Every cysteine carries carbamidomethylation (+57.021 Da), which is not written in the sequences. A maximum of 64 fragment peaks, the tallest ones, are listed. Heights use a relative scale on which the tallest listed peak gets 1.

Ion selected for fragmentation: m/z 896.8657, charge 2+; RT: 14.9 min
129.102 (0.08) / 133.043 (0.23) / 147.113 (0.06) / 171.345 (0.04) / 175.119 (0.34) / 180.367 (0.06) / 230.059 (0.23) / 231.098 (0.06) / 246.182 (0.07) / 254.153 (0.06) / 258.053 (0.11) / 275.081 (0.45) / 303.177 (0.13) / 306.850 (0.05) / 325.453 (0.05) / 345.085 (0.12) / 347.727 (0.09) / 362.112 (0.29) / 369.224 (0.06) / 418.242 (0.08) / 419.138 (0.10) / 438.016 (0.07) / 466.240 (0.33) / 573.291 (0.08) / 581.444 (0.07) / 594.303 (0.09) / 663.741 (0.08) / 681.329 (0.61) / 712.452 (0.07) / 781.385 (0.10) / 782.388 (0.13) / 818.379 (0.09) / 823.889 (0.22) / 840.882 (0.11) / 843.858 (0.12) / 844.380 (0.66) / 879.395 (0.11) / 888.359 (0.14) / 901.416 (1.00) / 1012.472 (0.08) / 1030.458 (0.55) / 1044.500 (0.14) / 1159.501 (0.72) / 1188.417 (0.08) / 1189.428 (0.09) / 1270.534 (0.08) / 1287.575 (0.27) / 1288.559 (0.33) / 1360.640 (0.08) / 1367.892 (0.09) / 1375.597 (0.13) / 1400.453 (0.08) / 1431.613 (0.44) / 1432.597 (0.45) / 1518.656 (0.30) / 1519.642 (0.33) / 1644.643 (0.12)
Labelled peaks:
* 901.42 = y7
* 1159.50 = y9
* 681.33 = y5
* 1030.46 = y8
* 275.08 = b2
* 1431.61 = y12
* 175.12 = y1
* 466.24 = y3
* 1518.66 = y13
* 362.11 = b3
* 133.04 = a1
* 303.18 = y2
* 345.09 = b3-17
* 258.05 = b2-17
* 419.14 = b4
* 594.30 = y4
* 1270.53 = y10-17
Assignment: CNSGSQEEGYSQYQR
Probability correct: 0.99
Modifications: only the fixed ones | Monoisotopic mass: 1791.7118 Da | Bonds covered: 11 of 14 | Protein: THO complex subunit 7 (THOC7, Q6I9Y2) | Taxon: Homo sapiens | Order taken from the database: C1-N2, S5-Q6, G9-Y10

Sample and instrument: organism=Homo sapiens. Sample details: run type: fraction series; strain: Hep3B; material: cells; health: hepatocellular carcinoma; method: Q Exactive, data-dependent LC-MS/MS; fraction: fraction 14. Peptides were fragmented with HCD.